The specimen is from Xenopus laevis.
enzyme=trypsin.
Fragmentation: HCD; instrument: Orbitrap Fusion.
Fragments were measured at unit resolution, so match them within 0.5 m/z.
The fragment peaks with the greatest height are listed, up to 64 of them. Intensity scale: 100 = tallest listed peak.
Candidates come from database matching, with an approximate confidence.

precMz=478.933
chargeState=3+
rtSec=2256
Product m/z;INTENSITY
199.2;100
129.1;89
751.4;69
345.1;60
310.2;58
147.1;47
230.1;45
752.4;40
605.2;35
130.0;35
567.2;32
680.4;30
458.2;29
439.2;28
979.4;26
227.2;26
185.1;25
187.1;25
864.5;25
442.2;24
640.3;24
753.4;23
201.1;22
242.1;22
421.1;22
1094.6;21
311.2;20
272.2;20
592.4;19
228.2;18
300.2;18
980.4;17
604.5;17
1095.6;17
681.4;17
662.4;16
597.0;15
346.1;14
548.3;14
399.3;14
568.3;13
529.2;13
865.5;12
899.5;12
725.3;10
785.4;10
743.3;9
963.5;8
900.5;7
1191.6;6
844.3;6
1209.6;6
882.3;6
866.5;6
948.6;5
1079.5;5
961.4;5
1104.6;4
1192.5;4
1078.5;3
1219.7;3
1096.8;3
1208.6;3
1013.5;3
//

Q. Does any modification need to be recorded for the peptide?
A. No, none to report.

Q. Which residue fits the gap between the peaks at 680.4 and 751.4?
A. The two peaks differ by 71.0; this matches alanine (A), residue mass 71.0.

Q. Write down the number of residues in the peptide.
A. A total of 12 residues.

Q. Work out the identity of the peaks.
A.
147.1 y1
310.2 y2
439.2 y3
567.2 y4
680.4 y5
751.4 y6
864.5 y7
979.4 y8
1094.6 y9
1208.6 y10
605.2 y10 2+
227.2 b2
129.1 y1-H2O
421.1 y3-H2O
662.4 y5-H2O
961.4 y8-H2O
1191.6 y10-NH3
199.2 a2
568.3 y4 isotope
681.4 y5 isotope
752.4 y6 isotope
865.5 y7 isotope
980.4 y8 isotope
1095.6 y9 isotope
1192.5 y10-NH3 isotope

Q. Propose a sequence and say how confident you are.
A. ILNDDIALKEYK
Confidence: 99%

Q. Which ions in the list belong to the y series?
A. y1, y2, y3, y4, y5, y6, y7, y8, y9 and y10.

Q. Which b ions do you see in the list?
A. b2.

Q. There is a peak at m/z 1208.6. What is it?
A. The ion observed at m/z 1208.6 is y10. It represents the last 10 residues (NDDIALKEYK), charge 1+.

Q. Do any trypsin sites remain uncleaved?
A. It contains 1, located after K9.